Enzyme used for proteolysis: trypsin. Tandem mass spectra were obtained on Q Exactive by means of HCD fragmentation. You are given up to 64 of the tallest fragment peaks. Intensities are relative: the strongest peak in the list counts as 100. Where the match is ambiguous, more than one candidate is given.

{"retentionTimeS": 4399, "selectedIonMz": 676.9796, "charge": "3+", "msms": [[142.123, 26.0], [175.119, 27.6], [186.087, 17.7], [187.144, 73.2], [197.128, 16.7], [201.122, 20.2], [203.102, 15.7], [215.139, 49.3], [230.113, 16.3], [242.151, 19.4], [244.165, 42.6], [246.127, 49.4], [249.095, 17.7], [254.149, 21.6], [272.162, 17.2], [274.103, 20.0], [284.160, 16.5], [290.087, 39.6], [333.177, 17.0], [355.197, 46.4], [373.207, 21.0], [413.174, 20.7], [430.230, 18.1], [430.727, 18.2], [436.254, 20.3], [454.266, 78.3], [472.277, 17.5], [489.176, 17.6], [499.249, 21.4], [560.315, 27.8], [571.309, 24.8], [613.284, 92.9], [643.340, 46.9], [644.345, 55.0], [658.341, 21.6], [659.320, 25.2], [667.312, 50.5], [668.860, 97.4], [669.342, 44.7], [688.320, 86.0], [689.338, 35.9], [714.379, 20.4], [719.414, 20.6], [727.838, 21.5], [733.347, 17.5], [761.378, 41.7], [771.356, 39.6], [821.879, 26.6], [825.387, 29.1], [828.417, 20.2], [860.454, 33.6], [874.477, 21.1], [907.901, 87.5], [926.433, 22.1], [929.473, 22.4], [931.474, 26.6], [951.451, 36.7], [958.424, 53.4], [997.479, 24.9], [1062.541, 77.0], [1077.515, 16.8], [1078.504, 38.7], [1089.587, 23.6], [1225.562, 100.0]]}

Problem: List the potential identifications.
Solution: ITGDTSTQPMATHPGETER, confident

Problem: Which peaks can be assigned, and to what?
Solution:
mz,ion
175.119,y1
187.144,a2
197.128,b2-H2O
215.139,b2
244.165,a3
254.149,b3-H2O
272.162,b3
274.103,internal TGD
613.284,y11++
688.320,y6
727.838,y13++
771.356,y14++
821.879,y15++
825.387,y7
907.901,y17++
926.433,y8
958.424,y18++
997.479,y9
1225.562,y11

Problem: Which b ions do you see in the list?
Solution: b2 and b3.

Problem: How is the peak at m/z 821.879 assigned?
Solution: The peak at m/z 821.879 is the ion y15++, which here means the last 15 residues (TSTQPMATHPGETER), charge 2+.